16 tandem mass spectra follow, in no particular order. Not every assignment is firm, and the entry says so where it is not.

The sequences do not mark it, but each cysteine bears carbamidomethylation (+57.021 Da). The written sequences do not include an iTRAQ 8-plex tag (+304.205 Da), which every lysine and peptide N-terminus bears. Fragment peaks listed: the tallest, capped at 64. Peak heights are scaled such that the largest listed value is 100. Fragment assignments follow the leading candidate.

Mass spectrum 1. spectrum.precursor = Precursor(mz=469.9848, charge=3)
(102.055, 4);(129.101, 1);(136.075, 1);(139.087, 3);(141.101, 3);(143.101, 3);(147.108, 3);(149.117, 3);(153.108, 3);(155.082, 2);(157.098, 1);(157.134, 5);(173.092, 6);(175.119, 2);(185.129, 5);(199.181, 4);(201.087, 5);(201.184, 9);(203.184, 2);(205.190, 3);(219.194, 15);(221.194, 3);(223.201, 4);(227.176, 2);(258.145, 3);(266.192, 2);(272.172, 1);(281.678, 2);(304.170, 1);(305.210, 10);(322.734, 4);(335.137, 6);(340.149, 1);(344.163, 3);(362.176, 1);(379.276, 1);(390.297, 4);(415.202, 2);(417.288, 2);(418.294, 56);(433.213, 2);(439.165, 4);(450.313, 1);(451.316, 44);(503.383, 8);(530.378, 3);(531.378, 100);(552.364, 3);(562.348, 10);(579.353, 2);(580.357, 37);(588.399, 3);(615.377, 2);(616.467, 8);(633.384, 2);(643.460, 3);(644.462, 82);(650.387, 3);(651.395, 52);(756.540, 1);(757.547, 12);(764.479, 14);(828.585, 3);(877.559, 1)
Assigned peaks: y1 +K at 451.316, y2 +E at 580.357, y3 +A at 651.395, y4 +I at 764.479, y5 +I at 877.559, b1 +L at 418.294, b2 +L at 531.378, b3 +I at 644.462, b4 +I at 757.547, b5 +A at 828.585, y2-H2O at 562.348, y2-H2O++ at 281.678, y3-H2O at 633.384, a1 at 390.297, a2 at 503.383, a3 at 616.467, int(IA-CO) at 157.134, int(AE-CO) at 173.092, int(IA) at 185.129, int(LI-CO) at 199.181, int(AE) at 201.087, int(LI) at 227.176, immonium E at 102.055, whole tag at 305.210
Peptide matches:
1. LLIIAEK - near certain, 99%
Modified residues: only the fixed ones

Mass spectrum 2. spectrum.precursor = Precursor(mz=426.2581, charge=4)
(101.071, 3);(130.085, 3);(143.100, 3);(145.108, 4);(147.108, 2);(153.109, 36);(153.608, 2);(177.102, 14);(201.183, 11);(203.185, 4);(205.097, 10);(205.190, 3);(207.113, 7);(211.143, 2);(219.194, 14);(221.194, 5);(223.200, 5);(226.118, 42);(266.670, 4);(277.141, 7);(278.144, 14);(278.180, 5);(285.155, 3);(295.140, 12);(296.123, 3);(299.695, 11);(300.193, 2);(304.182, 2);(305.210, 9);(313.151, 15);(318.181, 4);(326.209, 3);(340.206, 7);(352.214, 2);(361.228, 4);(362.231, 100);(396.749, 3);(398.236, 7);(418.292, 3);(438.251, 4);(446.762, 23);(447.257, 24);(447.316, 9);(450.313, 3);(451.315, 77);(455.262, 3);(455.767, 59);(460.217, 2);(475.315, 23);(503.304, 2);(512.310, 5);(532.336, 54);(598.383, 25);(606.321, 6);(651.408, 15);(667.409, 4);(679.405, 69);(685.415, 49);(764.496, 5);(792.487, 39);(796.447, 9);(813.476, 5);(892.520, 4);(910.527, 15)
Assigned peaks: y1 +K at 451.315, y2 +F at 598.383, y2++ at 299.695, y3 +S at 685.415, y4 +Q at 813.476, y5 +P at 910.527, y5++ at 455.767, y6++ +L at 512.310, b1 +G at 362.231, b2 +I at 475.315, b3 +G at 532.336, b4 +F at 679.405, b5 +L at 792.487, y3-H2O at 667.409, y4-NH3 at 796.447, y4-H2O++ at 398.236, y5-H2O at 892.520, y5-H2O++ at 446.762, y5-NH3++ at 447.257, y6-H2O++ at 503.304, a2 at 447.316, a4 at 651.408, a5 at 764.496, int(GF-CO) at 177.102, int(GF) at 205.097, int(LP) at 211.143, int(PQ) at 226.118, int(PQS-H2O) at 295.140, int(PQS) at 313.151, int(IGF) at 318.181, int(PQSF) at 460.217, immonium Q at 101.071, whole tag at 305.210
Peptide matches:
1. GIGFLPQSFK - near certain, 99%
Modified residues: only the fixed ones

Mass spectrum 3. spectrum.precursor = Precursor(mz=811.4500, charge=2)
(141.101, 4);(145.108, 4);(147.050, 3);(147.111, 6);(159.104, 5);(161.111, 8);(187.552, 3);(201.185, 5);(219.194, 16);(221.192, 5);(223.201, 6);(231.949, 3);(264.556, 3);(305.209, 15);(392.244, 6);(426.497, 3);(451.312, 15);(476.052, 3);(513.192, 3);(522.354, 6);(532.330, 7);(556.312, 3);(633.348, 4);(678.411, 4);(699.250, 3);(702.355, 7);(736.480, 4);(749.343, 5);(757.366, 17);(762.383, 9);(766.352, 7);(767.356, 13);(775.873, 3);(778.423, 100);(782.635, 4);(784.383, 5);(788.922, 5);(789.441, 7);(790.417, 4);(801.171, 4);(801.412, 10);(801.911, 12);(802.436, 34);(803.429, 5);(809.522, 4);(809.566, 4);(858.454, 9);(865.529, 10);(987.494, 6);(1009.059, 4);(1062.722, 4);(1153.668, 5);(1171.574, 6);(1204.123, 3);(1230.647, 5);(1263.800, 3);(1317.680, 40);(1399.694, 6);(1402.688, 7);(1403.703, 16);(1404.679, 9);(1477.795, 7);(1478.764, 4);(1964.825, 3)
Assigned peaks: y1 +K at 451.312, y2 +A at 522.354, y4 +LT at 736.480, y5 +E at 865.529, y8 +SYD at 1230.647, b1 +S at 392.244, b4 +SYD at 757.366, b8 at 1171.574, precursor-H2O++ at 802.436, whole tag at 305.209
Peptide matches:
1. SSYDELTAK - very likely, 95%
Modified residues: only the fixed ones

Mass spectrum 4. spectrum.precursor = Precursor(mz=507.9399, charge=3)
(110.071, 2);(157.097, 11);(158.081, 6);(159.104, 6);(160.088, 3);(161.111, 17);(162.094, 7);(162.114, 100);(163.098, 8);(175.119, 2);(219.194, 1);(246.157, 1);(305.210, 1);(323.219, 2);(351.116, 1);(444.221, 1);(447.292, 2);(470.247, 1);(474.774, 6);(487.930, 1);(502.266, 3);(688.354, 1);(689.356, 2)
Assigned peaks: y1 +R at 175.119, y4 +THG at 470.247, precursor-NH3+++ at 502.266, immonium H at 110.071, whole tag at 305.210
Peptide matches:
1. YREAEVTHGR - toss-up, 60%

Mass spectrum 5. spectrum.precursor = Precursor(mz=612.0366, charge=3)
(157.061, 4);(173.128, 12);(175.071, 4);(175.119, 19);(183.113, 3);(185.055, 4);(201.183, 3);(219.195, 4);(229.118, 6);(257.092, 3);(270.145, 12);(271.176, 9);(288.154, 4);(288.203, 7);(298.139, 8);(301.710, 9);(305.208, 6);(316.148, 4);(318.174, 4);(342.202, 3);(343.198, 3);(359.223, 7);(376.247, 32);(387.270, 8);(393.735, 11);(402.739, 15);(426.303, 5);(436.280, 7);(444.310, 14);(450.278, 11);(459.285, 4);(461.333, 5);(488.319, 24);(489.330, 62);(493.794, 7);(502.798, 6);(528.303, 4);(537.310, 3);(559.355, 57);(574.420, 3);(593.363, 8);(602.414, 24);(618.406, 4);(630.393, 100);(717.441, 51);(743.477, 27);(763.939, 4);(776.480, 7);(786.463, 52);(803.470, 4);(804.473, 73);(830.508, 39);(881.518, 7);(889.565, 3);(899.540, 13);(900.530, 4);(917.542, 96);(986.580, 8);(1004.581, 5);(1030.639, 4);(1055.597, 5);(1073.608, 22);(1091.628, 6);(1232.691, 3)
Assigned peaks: y1 +R at 175.119, y2 +L at 288.203, y3 +V at 387.270, y4 +T at 488.319, y5 +A at 559.355, y6 +A at 630.393, y7 +L at 743.477, y8 +S at 830.508, y9 +S at 917.542, y10 +I at 1030.639, y12 +DS at 1232.691, b1 +A at 376.247, b2 +L at 489.330, b3 +L at 602.414, b4 +D at 717.441, b5 +S at 804.473, b7 +IS at 1004.581, b8 +S at 1091.628, y2-NH3 at 271.176, y9-NH3 at 900.530, y9-H2O++ at 450.278, b5-H2O at 786.463, b6-H2O at 899.540, b7-H2O at 986.580, b8-H2O at 1073.608, a2 at 461.333, a3 at 574.420, a5 at 776.480, int(SS-H2O) at 157.061, int(SS) at 175.071, int(LD) at 229.118, int(SIS-H2O) at 270.145, int(SIS) at 288.154, int(LDS-H2O) at 298.139, int(LDS) at 316.148, int(LLD) at 342.202, int(SLAA) at 343.198
Peptide matches:
1. ALLDSISSLAATVLR - near certain, 99%
Modified residues: only the fixed ones

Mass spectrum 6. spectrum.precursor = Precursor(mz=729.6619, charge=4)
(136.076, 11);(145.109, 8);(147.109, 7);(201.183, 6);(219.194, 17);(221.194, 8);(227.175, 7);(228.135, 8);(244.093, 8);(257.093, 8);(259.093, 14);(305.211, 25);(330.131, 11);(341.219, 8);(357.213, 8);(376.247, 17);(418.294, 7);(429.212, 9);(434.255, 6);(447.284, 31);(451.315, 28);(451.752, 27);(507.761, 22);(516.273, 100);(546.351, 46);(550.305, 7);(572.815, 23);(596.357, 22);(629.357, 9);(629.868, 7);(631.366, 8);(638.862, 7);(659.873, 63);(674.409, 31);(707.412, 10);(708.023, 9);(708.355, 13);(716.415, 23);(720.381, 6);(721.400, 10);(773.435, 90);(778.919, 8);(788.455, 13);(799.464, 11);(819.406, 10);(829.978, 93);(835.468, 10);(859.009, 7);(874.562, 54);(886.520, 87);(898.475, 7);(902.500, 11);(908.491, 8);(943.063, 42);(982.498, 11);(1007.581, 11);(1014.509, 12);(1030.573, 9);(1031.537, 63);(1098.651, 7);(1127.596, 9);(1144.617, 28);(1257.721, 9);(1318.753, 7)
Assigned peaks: y1 +K at 451.315, y5 at 874.562, y7 +SH at 1098.651, y8++ +Y at 631.366, y9 +G at 1318.753, y9++ at 659.873, y10++ +L at 716.415, y11++ +N at 773.435, y12++ +L at 829.978, y13++ +I at 886.520, y14++ +I at 943.063, y15++ +E at 1007.581, b1 +A at 376.247, b2 +A at 447.284, b3 +V at 546.351, b4 +Q at 674.409, b5 +N at 788.455, b6 +N at 902.500, b7 +E at 1031.537, b8 +I at 1144.617, b9 +I at 1257.721, y10-H2O++ at 707.412, b7-NH3 at 1014.509, b8-NH3 at 1127.596, int(II) at 227.175, int(VQ) at 228.135, int(NE) at 244.093, int(ILN) at 341.219, immonium Y at 136.076, whole tag at 305.211
Peptide matches:
1. AAVQNNEIILNLGYSHPVNIK - very likely, 90%
Modified residues: only the fixed ones

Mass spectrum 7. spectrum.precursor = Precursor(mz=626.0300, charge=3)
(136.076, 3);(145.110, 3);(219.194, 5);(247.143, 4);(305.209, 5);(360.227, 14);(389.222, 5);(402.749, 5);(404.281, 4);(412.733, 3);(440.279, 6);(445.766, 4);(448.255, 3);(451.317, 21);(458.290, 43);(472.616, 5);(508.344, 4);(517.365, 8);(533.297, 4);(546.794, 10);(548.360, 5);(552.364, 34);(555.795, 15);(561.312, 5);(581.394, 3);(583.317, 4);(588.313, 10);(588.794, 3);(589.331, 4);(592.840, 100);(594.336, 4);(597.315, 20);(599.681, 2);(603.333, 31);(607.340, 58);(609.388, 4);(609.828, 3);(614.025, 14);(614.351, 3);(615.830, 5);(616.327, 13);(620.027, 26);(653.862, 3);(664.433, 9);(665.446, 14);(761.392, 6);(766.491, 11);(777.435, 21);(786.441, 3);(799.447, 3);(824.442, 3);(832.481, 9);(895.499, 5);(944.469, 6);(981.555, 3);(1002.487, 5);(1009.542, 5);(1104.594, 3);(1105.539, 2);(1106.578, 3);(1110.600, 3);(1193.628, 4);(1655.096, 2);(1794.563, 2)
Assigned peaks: y1 +K at 451.317, y2 +T at 552.364, y3 +L at 665.446, y4 +T at 766.491, b1 +V at 404.281, b2 +I at 517.365, b3 +F at 664.433, b5 +CA at 895.499, b6 +N at 1009.542, b7 +T at 1110.600, b8-H2O at 1193.628, precursor-H2O+++ at 620.027
Peptide matches:
1. VIFCANTTLTK - near certain, 99%
Modified residues: only the fixed ones

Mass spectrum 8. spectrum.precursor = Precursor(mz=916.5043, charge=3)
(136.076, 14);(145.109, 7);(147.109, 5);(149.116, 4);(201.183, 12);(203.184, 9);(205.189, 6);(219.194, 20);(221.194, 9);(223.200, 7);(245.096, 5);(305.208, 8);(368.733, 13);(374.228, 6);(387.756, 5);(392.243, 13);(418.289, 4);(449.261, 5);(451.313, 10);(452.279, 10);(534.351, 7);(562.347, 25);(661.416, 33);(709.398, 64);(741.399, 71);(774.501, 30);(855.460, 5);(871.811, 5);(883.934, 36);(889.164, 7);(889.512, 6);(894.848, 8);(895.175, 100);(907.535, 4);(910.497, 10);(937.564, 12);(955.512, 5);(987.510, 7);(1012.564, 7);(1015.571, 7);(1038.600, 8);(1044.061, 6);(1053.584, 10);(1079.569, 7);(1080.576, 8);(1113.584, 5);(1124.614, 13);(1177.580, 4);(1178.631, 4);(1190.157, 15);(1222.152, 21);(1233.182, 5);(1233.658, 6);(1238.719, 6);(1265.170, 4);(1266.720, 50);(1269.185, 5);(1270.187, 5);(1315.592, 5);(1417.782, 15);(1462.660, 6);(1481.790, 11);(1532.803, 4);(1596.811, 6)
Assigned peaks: y1 +K at 451.313, y3++ +RE at 368.733, y6 +TTD at 1053.584, y7 +A at 1124.614, y10 +PM(+15.99)L at 1481.790, y10++ at 741.399, y11 +D at 1596.811, y12++ +L at 855.460, y14++ +YT at 987.510, y15++ +L at 1044.061, y18++ +GLV at 1178.631, b1 +S at 392.243, b2 +G at 449.261, b3 +L at 562.347, b4 +V at 661.416, b5 +L at 774.501, b6 +Y at 937.564, b7 +T at 1038.600, b9 +LD at 1266.720, y10-CH4SO at 1417.782, y10-CH4SO++ at 709.398, y14-CH4SO++ at 955.512, a3 at 534.351, a9 at 1238.719, precursor-CH4SO+++ at 895.175, precursor-H2O+++ at 910.497, int(PM(+15.99)) at 245.096, immonium Y at 136.076
Peptide matches:
1. SGLVLYTLDPM(+15.99)LATTDREK - near certain, 99%
Modified residues: oxidation on M11

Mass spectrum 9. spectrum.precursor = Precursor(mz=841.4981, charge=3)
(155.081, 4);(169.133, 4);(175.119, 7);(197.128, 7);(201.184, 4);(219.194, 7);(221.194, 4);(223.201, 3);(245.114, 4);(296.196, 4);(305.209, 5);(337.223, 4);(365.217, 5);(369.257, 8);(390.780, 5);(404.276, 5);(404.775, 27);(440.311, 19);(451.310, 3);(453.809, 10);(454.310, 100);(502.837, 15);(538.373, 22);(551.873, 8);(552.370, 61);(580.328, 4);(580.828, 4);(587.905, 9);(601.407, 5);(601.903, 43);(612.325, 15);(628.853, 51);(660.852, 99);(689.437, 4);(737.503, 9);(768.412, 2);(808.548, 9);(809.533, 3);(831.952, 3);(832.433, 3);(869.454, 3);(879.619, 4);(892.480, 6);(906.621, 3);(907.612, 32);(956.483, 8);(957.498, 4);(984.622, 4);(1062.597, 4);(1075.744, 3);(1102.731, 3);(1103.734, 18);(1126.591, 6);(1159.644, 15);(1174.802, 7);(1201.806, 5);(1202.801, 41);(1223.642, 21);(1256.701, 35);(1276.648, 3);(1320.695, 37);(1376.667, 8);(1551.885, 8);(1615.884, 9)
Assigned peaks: y1 +R at 175.119, y6 at 768.412, y7 +T at 869.454, y8 +S at 956.483, y10 +GI at 1126.591, y11 +P at 1223.642, y11++ at 612.325, y12 +P at 1320.695, y12++ at 660.852, y15 +PVV at 1615.884, b1 +K at 737.503, b1++ at 369.257, b2 +A at 808.548, b2++ at 404.775, b3 +V at 907.612, b3++ at 454.310, b4++ +P at 502.837, b5 +V at 1103.734, b5++ at 552.370, b6 +V at 1202.801, b6++ at 601.903, y8-CH4SO at 892.480, y10-CH4SO at 1062.597, y11-CH4SO at 1159.644, y11-CH4SO++ at 580.328, y12-CH4SO at 1256.701, y12-CH4SO++ at 628.853, y15-CH4SO at 1551.885, a3 at 879.619, a5 at 1075.744, a6 at 1174.802, int(PG) at 155.081, int(VP-CO) at 169.133, int(VP) at 197.128, int(VPV) at 296.196, int(PPGI) at 365.217, whole tag at 305.209, y11-CH4SO++ 13C at 580.828
Peptide matches:
1. KAVPVVPPGISTAYM(+15.99)VLR - near certain, 99%
Modified residues: oxidation on M15

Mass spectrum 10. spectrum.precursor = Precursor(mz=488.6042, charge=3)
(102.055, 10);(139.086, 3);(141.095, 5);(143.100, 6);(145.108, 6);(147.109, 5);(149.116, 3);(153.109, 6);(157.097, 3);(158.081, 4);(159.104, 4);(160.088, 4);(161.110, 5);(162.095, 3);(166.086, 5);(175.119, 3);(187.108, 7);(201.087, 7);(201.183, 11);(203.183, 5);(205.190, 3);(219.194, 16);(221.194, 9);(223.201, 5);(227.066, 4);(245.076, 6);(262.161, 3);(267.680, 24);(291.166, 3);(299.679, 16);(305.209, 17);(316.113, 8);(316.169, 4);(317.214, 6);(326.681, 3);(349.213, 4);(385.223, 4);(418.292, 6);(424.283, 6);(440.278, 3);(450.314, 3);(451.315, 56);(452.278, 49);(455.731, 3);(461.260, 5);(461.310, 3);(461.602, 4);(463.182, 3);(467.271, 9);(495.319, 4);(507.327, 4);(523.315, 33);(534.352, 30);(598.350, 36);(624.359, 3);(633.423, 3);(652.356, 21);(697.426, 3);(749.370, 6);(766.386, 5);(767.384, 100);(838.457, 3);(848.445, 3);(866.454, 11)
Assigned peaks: y1 +K at 451.315, y2 +M(+15.99) at 598.350, y2++ at 299.679, y3++ +V at 349.213, b1 +F at 452.278, b2 +A at 523.315, b3 +E at 652.356, b4 +D at 767.384, b5 +V at 866.454, y2-CH4SO at 534.352, y2-CH4SO++ at 267.680, y2-NH3++ at 291.166, y3-CH4SO at 633.423, y3-CH4SO++ at 317.214, b4-H2O at 749.370, b5-H2O at 848.445, a1 at 424.283, a2 at 495.319, a3 at 624.359, a5 at 838.457, precursor-CH4SO+++ at 467.271, int(AE) at 201.087, int(ED-H2O) at 227.066, int(ED) at 245.076, int(AED) at 316.113, immonium E at 102.055, whole tag at 305.209
Peptide matches:
1. FAEDVM(+15.99)K - near certain, 99%
Modified residues: oxidation on M6

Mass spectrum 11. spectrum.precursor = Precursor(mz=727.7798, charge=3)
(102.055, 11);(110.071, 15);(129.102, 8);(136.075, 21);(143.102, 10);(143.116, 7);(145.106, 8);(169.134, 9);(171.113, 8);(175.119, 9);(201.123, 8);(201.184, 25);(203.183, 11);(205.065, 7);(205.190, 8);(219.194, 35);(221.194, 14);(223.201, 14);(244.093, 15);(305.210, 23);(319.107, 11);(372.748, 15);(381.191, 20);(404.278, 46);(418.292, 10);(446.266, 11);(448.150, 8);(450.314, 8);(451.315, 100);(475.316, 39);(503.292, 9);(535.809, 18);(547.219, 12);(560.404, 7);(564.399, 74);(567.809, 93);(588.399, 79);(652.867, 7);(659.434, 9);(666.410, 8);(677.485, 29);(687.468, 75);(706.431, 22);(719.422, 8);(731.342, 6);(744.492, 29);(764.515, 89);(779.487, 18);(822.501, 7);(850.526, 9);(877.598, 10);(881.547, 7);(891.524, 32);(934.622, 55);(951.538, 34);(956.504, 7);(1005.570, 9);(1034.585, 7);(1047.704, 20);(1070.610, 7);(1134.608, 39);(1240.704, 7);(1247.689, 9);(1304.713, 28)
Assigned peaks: y1 +K at 451.315, y2 +L at 564.399, y3 +L at 677.485, y4 +S at 764.515, y5 +I at 877.598, y6 +G at 934.622, y7 +L at 1047.704, y10++ +M(+15.99)NE at 719.422, b1 +V at 404.278, b2 +A at 475.316, b3 +I at 588.399, b4 +V at 687.468, b5 +G at 744.492, b6 +M(+15.99) at 891.524, b7 +N at 1005.570, b8 +E at 1134.608, b9 +L at 1247.689, b10 +G at 1304.713, b8-CH4SO at 1070.610, a3 at 560.404, int(LG-CO) at 143.116, int(LG) at 171.113, int(IS) at 201.123, int(GM(+15.99)) at 205.065, int(NE) at 244.093, int(GM(+15.99)N) at 319.107, int(GM(+15.99)NE) at 448.150, immonium E at 102.055, whole tag at 305.210
Peptide matches:
1. VAIVGM(+15.99)NELGISLLK - near certain, 99%
Modified residues: oxidation on M6

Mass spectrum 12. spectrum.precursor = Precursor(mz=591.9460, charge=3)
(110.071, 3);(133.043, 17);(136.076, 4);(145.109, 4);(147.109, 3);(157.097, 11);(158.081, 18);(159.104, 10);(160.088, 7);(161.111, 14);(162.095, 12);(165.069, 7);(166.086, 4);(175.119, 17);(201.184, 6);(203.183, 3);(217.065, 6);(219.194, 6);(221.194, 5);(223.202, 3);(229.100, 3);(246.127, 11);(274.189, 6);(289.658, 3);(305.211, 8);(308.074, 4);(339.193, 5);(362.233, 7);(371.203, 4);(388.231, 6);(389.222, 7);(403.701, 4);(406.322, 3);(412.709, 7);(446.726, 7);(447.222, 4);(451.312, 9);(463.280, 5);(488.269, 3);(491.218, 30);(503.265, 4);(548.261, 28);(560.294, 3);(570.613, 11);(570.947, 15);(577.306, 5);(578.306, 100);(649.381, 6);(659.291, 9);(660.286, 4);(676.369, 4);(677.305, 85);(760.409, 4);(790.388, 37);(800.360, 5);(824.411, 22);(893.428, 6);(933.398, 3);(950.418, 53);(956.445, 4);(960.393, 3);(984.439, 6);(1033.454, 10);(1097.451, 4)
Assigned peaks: y1 +R at 175.119, y2 +V at 274.189, y3 +N at 388.231, y4 +C at 548.261, y5 +E at 677.305, y6 +I at 790.388, y7 +C at 950.418, y8 +M(+15.99) at 1097.451, b1 +G at 362.233, b2 +T at 463.280, b3 +D at 578.306, b5 +VM(+15.99) at 824.411, b6 +C at 984.439, y3-NH3 at 371.203, y5-H2O at 659.291, y5-NH3 at 660.286, y7-NH3 at 933.398, y8-CH4SO at 1033.454, b3-H2O at 560.294, b5-CH4SO at 760.409, a6 at 956.445, precursor-CH4SO+++ at 570.613, int(M(+15.99)C) at 308.074, immonium C(cam) at 133.043, whole tag at 305.211, precursor-CH4SO+++ 13C at 570.947
Peptide matches:
1. GTDVM(+15.99)CIECNVR - near certain, 99%
Modified residues: oxidation on M5

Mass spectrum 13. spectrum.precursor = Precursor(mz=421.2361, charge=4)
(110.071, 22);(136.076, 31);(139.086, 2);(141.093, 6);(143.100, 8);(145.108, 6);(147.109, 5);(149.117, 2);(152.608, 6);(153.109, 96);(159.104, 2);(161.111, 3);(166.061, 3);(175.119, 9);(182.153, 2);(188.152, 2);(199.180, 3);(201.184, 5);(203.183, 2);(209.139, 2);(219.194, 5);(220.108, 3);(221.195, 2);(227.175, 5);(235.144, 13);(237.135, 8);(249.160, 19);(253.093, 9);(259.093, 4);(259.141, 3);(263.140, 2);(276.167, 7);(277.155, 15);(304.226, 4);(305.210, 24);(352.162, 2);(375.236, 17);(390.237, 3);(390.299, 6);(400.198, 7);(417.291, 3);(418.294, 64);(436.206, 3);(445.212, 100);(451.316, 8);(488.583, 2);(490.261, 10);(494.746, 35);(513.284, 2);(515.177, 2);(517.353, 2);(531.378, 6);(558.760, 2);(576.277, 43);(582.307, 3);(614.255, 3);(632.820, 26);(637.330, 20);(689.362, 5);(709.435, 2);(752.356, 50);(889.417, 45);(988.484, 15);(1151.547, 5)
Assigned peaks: y1 +R at 175.119, y2 +T at 276.167, y3 +V at 375.236, y4 +D at 490.261, y5 +F at 637.330, y6 +D at 752.356, y7 +H at 889.417, y7++ at 445.212, y8 +V at 988.484, y8++ at 494.746, y9 +Y at 1151.547, y9++ at 576.277, y10++ +L at 632.820, b1 +L at 418.294, b2 +L at 531.378, y2-NH3 at 259.141, y7-H2O++ at 436.206, a1 at 390.299, int(VH-CO) at 209.139, int(YV-CO) at 235.144, int(VH) at 237.135, int(LY-CO) at 249.160, int(HD) at 253.093, int(YV) at 263.140, int(LY) at 277.155, int(VHD) at 352.162, int(YVH) at 400.198, int(LYVH) at 513.284, immonium H at 110.071, immonium Y at 136.076, whole tag at 305.210
Peptide matches:
1. LLYVHDFDVTR - near certain, 99%
Modified residues: only the fixed ones

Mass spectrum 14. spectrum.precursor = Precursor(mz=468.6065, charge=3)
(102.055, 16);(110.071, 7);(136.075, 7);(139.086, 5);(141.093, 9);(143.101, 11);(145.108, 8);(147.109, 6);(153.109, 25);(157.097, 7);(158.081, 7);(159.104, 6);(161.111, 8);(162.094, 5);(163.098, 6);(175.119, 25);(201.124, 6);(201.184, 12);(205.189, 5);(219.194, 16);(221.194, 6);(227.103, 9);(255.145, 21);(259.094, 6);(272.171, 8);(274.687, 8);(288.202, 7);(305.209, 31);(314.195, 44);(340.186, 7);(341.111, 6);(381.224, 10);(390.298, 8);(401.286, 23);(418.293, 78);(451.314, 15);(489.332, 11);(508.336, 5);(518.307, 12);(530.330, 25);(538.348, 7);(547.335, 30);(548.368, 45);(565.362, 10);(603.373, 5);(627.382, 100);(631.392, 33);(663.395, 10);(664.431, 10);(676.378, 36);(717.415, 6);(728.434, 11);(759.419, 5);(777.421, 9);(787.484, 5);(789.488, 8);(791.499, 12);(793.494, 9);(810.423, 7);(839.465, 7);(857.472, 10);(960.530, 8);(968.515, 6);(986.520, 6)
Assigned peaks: y1 +R at 175.119, y2 +I at 288.202, y3 +I at 401.286, y4 +E at 530.330, y5 +P at 627.382, y5++ at 314.195, y6 +T at 728.434, y7 +E at 857.472, y8 +E at 986.520, b1 +I at 418.293, b2 +E at 547.335, b3 +E at 676.378, b4 +T at 777.421, y7-H2O at 839.465, y8-H2O at 968.515, b4-H2O at 759.419, a1 at 390.298, int(PE) at 227.103, int(EE) at 259.094, int(PEI) at 340.186, immonium E at 102.055
Peptide matches:
1. IEETPEIIR - near certain, 99%
Modified residues: only the fixed ones

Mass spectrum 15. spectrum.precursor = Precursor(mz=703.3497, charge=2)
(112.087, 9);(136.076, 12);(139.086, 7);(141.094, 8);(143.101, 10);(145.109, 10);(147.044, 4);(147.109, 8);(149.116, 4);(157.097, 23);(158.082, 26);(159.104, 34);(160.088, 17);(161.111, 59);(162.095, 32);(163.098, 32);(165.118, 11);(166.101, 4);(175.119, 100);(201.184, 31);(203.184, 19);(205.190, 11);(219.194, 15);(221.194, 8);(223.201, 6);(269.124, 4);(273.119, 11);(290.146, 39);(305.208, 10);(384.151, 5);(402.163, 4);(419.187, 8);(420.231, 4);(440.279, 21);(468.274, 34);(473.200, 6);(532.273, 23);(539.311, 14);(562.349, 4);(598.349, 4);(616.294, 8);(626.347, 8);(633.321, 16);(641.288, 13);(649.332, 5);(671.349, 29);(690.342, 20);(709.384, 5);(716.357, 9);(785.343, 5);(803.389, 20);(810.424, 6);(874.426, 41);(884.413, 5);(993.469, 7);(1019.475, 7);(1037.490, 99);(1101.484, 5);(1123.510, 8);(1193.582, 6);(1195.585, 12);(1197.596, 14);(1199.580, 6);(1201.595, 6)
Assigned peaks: y1 +R at 175.119, y2 +D at 290.146, y3 +E at 419.187, y4 +L at 532.273, y5 +T at 633.321, b1 +Y at 468.274, b2 +A at 539.311, b3 +S at 626.347, b5 +M(+15.99)T at 874.426, y2-NH3 at 273.119, y3-NH3 at 402.163, y5-NH3 at 616.294, y6-CH4SO at 716.357, y7-CH4SO at 803.389, b4-CH4SO at 709.384, a1 at 440.279, a3 at 598.349, precursor-CH4SO++ at 671.349, immonium R-NH3 at 112.087, immonium Y at 136.076
Peptide matches:
1. YASM(+15.99)TLEDR - near certain, 99%
Modified residues: oxidation on M4

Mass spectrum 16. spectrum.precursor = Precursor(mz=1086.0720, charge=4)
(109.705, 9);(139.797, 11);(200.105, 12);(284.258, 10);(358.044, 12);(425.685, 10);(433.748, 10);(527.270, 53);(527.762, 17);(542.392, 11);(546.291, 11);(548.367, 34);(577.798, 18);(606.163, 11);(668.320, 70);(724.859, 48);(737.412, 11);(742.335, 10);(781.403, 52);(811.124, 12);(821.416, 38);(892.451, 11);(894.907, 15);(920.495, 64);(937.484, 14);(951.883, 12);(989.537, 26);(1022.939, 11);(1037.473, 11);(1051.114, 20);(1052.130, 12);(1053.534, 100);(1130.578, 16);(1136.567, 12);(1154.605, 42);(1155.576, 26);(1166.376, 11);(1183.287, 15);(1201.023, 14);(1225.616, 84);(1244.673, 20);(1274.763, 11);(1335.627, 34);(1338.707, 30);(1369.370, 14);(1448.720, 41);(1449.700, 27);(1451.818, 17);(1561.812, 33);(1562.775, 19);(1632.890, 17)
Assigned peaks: y2 +PK at 548.367, y6 at 1053.534, y6++ at 527.270, y7 +T at 1154.605, y7++ at 577.798, y8 +A at 1225.616, y9 +I at 1338.707, y10 +L at 1451.818, b6 at 821.416, b7 +V at 920.495, b11 at 1335.627, b12 +L at 1448.720, b13 +I at 1561.812, y6-CH4SO at 989.537, y7-H2O at 1136.567
Peptide matches:
1. SSGGDIVGNDELIAQITQGQINFDLLIATPNM(+15.99)M(+15.99)PK - very likely, 90%
Modified residues: oxidation on M32 and oxidation on M33

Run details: This sample is of Phaeodactylum tricornutum origin. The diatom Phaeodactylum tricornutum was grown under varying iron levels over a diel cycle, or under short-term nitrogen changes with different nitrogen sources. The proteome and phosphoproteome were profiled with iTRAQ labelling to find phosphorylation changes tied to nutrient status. The digestion used trypsin. For these measurements the instrument was LTQ Orbitrap Velos.